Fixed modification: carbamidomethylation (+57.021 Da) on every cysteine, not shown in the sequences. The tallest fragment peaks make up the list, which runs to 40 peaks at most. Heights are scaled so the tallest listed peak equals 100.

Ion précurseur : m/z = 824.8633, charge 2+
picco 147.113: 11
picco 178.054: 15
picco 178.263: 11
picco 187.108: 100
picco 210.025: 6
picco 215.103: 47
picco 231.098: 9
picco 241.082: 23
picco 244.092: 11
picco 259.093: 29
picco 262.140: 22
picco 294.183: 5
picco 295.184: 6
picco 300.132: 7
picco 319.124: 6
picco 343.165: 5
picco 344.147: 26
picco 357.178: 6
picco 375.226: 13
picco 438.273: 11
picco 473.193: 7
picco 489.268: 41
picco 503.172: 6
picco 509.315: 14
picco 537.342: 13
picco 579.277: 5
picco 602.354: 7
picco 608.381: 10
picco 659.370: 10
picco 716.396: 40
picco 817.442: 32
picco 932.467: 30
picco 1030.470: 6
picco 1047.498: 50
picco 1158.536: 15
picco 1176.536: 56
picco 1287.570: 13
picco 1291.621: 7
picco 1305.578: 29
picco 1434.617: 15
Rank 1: DVEEEDDTGGINLDK
How sure: high, 99%
Modified residues: none; Mass error: +0.5 ppm; From protein: Probable ATP-dependent RNA helicase DDX10 (Ddx10, Q80Y44); Protein's organism: Mus musculus; Residues whose order the peaks leave open: D1-V2
Ion assignments:
147.113: y1
187.108: a2
215.103: b2
231.098: int. EE-CO
241.082: int. EE-H2O
259.093: int. EE
262.140: y2
344.147: b3
375.226: y3
473.193: b4
489.268: y4
602.354: y5
659.370: y6
716.396: y7
817.442: y8
932.467: y9
1030.470: y10-NH3
1047.498: y10
1158.536: y11-H2O
1176.536: y11
1287.570: y12-H2O
1305.578: y12
1434.617: y13

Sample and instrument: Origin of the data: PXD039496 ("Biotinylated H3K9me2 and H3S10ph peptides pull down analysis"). Organism of origin: Mus musculus. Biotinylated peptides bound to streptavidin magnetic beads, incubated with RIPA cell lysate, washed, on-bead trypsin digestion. The sample: strain: EGFP-SSC cell line; material: spermatogonial stem cell lysate; time: 48 h differentiation co-culture; extract: biotin-streptavidin peptide pull-down, on-bead digest. Peptides were generated by digestion with trypsin. Which instrument? Orbitrap Fusion Lumos. Peaks come from MaxQuant's processed lists, in which most multiply charged fragments are given as 1+.